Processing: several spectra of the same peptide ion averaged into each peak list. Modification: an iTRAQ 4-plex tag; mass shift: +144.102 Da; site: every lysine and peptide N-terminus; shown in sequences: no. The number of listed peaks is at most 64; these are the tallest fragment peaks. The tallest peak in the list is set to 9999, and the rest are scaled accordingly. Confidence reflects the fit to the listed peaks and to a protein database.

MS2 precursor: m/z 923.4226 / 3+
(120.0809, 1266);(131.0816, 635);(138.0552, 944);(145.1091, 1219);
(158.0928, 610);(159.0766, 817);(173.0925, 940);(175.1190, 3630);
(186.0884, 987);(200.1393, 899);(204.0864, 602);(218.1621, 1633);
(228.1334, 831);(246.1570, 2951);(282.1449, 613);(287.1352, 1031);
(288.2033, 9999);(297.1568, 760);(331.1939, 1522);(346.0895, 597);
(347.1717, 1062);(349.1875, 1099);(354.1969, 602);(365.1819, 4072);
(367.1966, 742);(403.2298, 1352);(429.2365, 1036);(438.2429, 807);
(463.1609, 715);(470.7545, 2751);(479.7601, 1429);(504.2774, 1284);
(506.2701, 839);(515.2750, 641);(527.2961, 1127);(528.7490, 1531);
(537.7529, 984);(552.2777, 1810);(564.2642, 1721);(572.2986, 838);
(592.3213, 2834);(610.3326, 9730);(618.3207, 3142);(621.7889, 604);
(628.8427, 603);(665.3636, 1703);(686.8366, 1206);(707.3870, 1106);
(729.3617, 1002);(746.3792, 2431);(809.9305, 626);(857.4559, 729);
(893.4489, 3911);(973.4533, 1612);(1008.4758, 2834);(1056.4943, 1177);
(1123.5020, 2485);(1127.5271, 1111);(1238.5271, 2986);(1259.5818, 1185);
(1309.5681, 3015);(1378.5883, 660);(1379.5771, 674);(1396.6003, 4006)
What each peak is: 175.12: y1 | 288.20: y2 | 403.23: y3 | 504.28: y4 | 618.32: y5 | 746.38: y6 | 893.45: y7 | 1008.48: y8 | 1123.50: y9 | 1238.53: y10 | 1309.57: y11 | 1396.60: y12 | 246.16: b1 | 527.30: b4 | 973.45: b8 | 1259.58: b11 | 158.09: y1-17 | 365.18: y6-17^2+ | 1378.59: y12-18 | 1379.58: y12-17 | 610.33: b5-98 | 707.39: b6-98 | 1056.49: b9-18 | 1127.53: b10-18 | 218.16: a1 | 131.08: internal SA-28 | 159.08: internal SA | 173.09: internal AT | 186.09: internal AN | 200.14: internal NL-28 | 228.13: internal NL | 282.14: internal PPS | 287.14: internal TAN | 346.09: internal DDD | 367.20: internal PPAT | 463.16: internal PPST[Phospho] | 552.28: internal PPATAN | 120.08: immonium F | 145.11: intact tag
Candidates:
1) TPPST[Phospho]PPATANLSADDDFQNTDLR (highly likely)
Formula: C111[13C]3H179N31[15N]O46P
Calculated monoisotopic mass: 2767.2460 Da
Backbone bonds with an ion: 16 of 23

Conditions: The sample was taken from Mus musculus. Dissociation method: HCD.